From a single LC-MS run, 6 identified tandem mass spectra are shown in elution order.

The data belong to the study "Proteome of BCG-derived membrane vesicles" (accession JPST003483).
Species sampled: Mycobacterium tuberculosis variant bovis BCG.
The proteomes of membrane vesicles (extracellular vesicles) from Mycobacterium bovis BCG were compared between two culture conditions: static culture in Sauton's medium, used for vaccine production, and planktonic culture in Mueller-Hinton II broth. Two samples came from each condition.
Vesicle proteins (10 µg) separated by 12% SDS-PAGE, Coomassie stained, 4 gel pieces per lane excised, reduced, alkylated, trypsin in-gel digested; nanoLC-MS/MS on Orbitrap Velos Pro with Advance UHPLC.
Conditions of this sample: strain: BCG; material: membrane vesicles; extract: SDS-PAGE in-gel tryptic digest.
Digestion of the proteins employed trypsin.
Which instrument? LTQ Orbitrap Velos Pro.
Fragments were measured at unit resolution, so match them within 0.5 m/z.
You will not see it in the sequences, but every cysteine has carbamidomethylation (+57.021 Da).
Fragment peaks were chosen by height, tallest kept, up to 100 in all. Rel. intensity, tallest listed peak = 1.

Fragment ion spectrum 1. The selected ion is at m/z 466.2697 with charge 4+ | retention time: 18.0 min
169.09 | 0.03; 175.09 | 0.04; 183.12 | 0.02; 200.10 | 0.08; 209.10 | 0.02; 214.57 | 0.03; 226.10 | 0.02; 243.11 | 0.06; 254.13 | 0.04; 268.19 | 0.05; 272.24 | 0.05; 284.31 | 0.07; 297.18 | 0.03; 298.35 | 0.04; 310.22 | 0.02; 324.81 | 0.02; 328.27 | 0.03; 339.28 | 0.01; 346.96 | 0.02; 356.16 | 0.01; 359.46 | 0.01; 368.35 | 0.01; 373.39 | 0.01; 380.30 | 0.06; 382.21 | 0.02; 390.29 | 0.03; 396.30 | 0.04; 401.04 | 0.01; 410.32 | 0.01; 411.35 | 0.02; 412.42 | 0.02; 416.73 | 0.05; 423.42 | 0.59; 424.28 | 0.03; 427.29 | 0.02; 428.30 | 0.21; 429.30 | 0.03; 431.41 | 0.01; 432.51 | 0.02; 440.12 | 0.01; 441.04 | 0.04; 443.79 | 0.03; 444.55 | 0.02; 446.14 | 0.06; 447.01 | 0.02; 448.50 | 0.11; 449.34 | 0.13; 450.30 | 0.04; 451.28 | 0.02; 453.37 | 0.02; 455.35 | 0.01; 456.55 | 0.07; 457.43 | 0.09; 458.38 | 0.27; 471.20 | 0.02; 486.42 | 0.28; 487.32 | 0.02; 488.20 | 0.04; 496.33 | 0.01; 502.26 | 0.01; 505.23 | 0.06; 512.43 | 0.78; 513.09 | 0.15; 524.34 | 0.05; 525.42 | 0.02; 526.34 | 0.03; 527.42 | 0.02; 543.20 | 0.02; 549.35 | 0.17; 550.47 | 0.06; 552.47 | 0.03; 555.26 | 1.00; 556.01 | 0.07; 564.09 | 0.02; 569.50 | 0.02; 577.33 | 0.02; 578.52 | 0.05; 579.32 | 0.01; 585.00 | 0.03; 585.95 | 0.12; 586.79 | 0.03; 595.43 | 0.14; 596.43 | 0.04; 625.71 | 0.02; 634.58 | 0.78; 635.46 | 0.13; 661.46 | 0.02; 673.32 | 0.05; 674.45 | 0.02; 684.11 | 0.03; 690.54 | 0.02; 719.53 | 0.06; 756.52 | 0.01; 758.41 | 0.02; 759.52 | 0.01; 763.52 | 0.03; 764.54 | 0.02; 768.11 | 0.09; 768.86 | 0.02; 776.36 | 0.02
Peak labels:
ion	m/z
y1+	175.09
b2+	200.10
b3+	328.27
y11+++	423.42
y8++	486.42
y4+	488.20
y14+++	512.43
y15+++	555.26
y10++	585.95
b6+	595.43
b6+ 13C	596.43
y11++	634.58
b8+	763.52
b8+ 13C	764.54
y14++	768.11
ID: AKKPAVPAKPDRDEALR
Assignment confidence: 99%
Other candidates: none found
Mods: none
Calculated mass: 1861.0534 Da
Share of listed intensity explained: 54%

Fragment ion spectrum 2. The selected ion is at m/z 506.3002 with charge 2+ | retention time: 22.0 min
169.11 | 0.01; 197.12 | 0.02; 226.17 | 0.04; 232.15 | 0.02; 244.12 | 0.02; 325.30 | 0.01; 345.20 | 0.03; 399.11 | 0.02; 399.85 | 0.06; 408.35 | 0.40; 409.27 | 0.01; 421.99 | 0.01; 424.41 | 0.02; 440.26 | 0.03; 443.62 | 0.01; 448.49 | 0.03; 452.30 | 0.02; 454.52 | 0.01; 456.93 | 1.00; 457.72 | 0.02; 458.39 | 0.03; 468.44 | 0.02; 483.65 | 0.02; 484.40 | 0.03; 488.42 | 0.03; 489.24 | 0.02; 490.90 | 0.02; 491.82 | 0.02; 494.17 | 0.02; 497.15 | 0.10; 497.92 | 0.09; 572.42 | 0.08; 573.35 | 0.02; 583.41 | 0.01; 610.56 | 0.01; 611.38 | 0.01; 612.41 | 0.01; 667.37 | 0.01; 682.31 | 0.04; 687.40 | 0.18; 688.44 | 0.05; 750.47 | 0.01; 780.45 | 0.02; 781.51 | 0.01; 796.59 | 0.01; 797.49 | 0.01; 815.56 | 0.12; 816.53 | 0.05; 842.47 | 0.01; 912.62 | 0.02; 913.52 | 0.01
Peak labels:
ion	m/z
b2+	197.12
y3+	345.20
y7++	408.35
b4+	440.26
y8++	456.93
y4+	458.39
p-H2O++	497.15
y5+	572.42
y5+ 13C	573.35
y6+	687.40
y6+ 13C	688.44
y7+	815.56
y7+ 13C	816.53
y8+	912.62
y8+ 13C	913.52
ID: VPKDNLIGR
Assignment confidence: 99%
Other candidates: none found
Mods: none
Calculated mass: 1010.5873 Da
Share of listed intensity explained: 74%

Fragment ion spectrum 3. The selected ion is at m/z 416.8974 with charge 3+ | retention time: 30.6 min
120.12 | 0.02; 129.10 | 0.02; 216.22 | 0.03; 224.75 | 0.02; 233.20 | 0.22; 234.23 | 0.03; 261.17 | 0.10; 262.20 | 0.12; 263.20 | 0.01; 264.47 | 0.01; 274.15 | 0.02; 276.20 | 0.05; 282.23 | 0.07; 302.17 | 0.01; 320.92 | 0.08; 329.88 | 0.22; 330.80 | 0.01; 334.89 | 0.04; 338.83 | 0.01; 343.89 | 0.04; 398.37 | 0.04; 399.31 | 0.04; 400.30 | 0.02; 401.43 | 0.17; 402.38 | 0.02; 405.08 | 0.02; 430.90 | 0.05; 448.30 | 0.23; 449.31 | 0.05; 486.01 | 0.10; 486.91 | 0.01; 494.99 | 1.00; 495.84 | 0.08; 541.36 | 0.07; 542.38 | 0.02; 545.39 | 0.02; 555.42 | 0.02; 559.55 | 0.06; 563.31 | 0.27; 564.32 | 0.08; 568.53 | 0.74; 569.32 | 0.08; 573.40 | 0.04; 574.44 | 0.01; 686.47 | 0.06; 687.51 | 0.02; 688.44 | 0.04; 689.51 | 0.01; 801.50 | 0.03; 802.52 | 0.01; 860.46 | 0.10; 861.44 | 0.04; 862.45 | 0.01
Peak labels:
ion	m/z
y3++	224.75
a2+	233.20
b2+	261.17
y2+	262.20
y4++	282.23
y5-H2O++	329.88
b6-H2O++	334.89
b6++	343.89
b7++	401.43
y7++	430.90
y3+	448.30
y3+ 13C	449.31
y8-H2O++ or b8-NH3++	486.01
y8++	494.99
y4+	563.31
y4+ 13C	564.32
y9++	568.53
b5+	573.40
b5+ 13C	574.44
b6+	686.47
b6+ 13C	687.51
b7+	801.50
b7+ 13C	802.52
y7+	860.46
y7+ 13C	861.44
ID: LFKPSIDWSR
Assignment confidence: 99%
Other candidates: none found
Mods: none
Calculated mass: 1247.6663 Da
Share of listed intensity explained: 82%

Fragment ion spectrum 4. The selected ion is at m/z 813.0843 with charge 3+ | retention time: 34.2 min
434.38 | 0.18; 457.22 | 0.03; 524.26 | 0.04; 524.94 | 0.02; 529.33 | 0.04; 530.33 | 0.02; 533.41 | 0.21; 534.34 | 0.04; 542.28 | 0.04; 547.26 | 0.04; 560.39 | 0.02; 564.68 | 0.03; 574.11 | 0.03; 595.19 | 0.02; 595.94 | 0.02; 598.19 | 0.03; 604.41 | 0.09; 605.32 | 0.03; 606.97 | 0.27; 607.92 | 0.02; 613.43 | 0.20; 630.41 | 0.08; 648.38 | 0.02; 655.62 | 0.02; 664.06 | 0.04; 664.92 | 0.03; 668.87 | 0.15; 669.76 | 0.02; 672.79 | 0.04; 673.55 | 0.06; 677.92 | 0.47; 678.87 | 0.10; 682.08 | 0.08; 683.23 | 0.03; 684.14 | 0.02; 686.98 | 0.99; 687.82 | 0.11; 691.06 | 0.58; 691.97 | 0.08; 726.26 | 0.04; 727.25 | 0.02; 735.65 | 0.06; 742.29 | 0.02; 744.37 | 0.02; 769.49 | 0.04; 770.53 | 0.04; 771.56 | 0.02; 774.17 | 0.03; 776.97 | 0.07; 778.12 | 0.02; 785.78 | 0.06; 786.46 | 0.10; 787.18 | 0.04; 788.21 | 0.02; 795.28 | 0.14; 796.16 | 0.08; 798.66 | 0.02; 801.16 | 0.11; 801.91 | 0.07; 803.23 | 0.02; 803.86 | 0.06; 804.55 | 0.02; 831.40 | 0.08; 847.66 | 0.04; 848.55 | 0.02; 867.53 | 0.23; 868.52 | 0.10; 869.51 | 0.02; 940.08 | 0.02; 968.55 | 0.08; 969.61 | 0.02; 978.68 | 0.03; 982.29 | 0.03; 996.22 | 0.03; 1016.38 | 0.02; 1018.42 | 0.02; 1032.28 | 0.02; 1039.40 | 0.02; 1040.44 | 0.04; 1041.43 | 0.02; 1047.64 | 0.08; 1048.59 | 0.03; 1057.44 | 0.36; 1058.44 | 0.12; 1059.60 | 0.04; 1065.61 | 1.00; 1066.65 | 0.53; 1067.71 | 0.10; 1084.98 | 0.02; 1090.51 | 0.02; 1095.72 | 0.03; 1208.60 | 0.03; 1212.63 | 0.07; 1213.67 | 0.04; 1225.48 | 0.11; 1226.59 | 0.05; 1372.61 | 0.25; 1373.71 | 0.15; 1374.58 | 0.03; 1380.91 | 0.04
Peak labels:
ion	m/z
y9++	434.38
b4+	457.22
y11++	533.41
y6-H2O+	542.28
y6+	560.39
b12-H2O++	604.41
y12++	606.97
b12++	613.43
b13-H2O++	677.92
b13++	686.98
y14++	691.06
b7+	744.37
b8+	831.40
y9+	867.53
y9+ 13C	868.52
y10+	968.55
y10+ 13C	969.61
b10-NH3+	1040.44
b10-NH3+ 13C	1041.43
y11-H2O+	1047.64
b10+	1057.44
b10+ 13C	1058.44
y11+	1065.61
y11+ 13C	1066.65
y12+	1212.63
y12+ 13C	1213.67
b12+	1225.48
b12+ 13C	1226.59
b13+	1372.61
b13+ 13C	1373.71
ID: QRGDEGTSPEPAFPTPPLLAGATK
Assignment confidence: 99%
Other candidates: none found
Mods: none
Calculated mass: 2436.2285 Da
Share of listed intensity explained: 69%

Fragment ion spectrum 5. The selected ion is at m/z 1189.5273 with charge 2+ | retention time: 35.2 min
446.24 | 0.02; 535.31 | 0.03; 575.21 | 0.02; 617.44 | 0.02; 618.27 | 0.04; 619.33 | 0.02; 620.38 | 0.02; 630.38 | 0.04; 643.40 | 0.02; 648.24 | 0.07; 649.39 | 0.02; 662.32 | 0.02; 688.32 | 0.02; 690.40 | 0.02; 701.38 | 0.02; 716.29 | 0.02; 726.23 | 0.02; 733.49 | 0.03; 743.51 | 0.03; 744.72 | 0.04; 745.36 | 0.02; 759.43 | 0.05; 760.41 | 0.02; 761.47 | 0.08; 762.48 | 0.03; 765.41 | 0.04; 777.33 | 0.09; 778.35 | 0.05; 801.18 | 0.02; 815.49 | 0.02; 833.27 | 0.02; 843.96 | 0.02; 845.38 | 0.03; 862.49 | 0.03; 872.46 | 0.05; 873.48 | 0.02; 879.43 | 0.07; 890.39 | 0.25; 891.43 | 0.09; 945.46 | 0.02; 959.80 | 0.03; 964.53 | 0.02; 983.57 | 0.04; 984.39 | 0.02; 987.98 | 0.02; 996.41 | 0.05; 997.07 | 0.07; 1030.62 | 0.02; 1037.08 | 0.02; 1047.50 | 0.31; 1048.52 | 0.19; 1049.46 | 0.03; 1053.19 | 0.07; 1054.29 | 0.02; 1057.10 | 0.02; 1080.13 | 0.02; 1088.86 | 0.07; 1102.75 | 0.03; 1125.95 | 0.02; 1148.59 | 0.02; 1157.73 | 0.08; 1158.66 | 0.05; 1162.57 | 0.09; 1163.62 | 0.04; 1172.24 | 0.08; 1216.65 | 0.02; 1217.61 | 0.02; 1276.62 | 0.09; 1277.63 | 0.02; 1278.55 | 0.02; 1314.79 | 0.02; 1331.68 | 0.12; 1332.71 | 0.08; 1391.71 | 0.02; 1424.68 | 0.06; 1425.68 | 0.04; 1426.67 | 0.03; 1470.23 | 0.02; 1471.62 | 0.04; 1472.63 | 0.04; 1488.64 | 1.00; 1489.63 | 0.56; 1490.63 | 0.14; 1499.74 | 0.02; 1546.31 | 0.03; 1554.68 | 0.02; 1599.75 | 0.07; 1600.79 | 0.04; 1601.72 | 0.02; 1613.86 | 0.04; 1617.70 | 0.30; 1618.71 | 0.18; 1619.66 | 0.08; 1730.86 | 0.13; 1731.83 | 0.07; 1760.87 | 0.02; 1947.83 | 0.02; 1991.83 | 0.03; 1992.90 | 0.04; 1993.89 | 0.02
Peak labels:
ion	m/z
y4+	618.27
b7-H2O+	630.38
b7+	648.24
b7+ 13C	649.39
a8+	733.49
b8-H2O+	743.51
b8+	761.47
b8+ 13C	762.48
y5+	765.41
b9-H2O+	872.46
b9-H2O+ 13C	873.48
y6+	879.43
b9+	890.39
b9+ 13C	891.43
y17++	996.41
y8+	1047.50
y8+ 13C	1048.52
y18++	1053.19
y9+	1162.57
y9+ 13C	1163.62
b12+	1216.65
y10+	1276.62
y10+ 13C	1277.63
b13+	1331.68
b13+ 13C	1332.71
y12-NH3+	1471.62
y12-NH3+ 13C	1472.63
y12+	1488.64
y12+ 13C	1489.63
b15+	1499.74
y13-H2O+	1599.75
y13-H2O+ 13C	1600.79
b16+	1613.86
y13+	1617.70
y13+ 13C	1618.71
y14+	1730.86
y14+ 13C	1731.83
y17+	1991.83
y17+ 13C	1992.90
ID: AMAIGGFIEPDNDPANM[Oxidation]WQER
Assignment confidence: 99%
Other candidates: none found
Mods: oxidation on M17
Calculated mass: 2377.0467 Da
Share of listed intensity explained: 70%

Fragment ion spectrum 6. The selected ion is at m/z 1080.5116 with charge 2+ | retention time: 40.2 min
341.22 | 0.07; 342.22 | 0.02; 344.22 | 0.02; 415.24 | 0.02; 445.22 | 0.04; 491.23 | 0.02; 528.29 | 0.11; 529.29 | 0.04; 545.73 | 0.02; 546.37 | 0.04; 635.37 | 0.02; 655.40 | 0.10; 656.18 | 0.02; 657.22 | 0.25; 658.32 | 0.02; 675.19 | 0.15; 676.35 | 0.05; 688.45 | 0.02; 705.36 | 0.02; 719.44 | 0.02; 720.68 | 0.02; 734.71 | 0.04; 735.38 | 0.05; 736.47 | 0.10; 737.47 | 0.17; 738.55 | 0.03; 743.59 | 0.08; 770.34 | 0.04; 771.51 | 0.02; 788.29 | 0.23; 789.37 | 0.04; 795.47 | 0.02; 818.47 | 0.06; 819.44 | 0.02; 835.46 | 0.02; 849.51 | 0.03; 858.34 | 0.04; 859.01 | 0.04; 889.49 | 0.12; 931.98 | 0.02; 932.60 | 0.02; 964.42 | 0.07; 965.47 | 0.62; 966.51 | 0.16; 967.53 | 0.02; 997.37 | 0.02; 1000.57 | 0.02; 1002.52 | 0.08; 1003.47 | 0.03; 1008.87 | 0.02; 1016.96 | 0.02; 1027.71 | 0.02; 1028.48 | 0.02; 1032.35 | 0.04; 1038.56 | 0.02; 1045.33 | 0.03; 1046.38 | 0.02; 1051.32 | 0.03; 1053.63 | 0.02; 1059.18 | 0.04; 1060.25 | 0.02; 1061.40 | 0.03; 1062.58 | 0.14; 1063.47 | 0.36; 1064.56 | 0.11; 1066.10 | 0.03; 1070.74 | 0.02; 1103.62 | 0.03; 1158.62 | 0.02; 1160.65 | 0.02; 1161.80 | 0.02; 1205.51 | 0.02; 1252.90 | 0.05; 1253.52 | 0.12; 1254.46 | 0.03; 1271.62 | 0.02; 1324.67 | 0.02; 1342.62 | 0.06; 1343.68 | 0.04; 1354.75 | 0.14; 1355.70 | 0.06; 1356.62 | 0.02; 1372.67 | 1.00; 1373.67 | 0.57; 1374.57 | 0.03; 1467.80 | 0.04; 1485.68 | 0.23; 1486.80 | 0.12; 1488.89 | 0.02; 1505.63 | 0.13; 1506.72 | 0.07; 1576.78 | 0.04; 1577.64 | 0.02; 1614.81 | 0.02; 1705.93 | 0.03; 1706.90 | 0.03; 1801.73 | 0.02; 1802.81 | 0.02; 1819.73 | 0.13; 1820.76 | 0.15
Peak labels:
ion	m/z
y3+	341.22
b3+	445.22
b4-H2O+	528.29
y6+	655.40
b5-H2O+	657.22
b5+	675.19
b5+ 13C	676.35
y14++	743.59
b6-H2O+	770.34
b6-H2O+ 13C	771.51
b6+	788.29
b6+ 13C	789.37
y7+	818.47
y7+ 13C	819.44
y16++	858.34
y8+	889.49
y17++	931.98
y9+	1002.52
y9+ 13C	1003.47
y10+	1103.62
b11-H2O+	1253.52
b11+	1271.62
b12-H2O+	1324.67
b12+	1342.62
b12+ 13C	1343.68
y13+	1372.67
y13+ 13C	1373.67
y14-H2O+	1467.80
y14+	1485.68
y14+ 13C	1486.80
b13+	1505.63
b13+ 13C	1506.72
b14+	1576.78
b14+ 13C	1577.64
b16-H2O+	1801.73
b16+	1819.73
b16+ 13C	1820.76
ID: [Gln->pyro-Glu]-QWFTELPDGTIAYAENPPK
Assignment confidence: 99%
Other candidates: none found
Mods: cyclisation to pyroglutamate on the N-terminus
Calculated mass: 2159.0211 Da
Share of listed intensity explained: 57%